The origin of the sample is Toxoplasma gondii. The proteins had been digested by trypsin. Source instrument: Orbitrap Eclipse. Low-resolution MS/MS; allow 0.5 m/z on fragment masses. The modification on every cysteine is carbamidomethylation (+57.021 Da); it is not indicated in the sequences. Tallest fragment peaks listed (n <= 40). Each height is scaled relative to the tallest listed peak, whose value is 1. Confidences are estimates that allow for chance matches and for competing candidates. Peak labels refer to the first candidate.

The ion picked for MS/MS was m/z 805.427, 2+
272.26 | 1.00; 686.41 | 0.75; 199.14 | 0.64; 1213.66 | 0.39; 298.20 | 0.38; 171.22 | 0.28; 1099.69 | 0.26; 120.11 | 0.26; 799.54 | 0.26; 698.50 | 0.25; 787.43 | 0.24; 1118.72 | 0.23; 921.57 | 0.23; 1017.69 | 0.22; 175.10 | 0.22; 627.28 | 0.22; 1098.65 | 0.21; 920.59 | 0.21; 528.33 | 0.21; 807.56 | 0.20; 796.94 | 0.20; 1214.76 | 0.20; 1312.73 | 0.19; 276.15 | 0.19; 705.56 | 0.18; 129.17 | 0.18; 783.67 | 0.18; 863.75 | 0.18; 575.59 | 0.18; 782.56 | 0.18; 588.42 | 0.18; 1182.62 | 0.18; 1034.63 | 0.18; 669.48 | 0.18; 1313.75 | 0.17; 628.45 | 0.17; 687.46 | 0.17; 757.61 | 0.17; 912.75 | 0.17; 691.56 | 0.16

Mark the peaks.
171.22: a2, 175.10: y1, 199.14: b2, 272.26: y2, 298.20: b3, 686.41: y6, 687.46: y6 13C, 698.50: b7, 799.54: y7, 1098.65: y10, 1118.72: b11-H2O, 1213.66: y11, 1214.76: y11 13C, 1312.73: y12, 1313.75: y12 13C

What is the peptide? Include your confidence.
VVVVDGELLPDSDPR
Match probability: 99%

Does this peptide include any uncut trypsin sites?
Missed sites: 0.

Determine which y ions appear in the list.
y1, y2, y6, y7, y10, y11 and y12.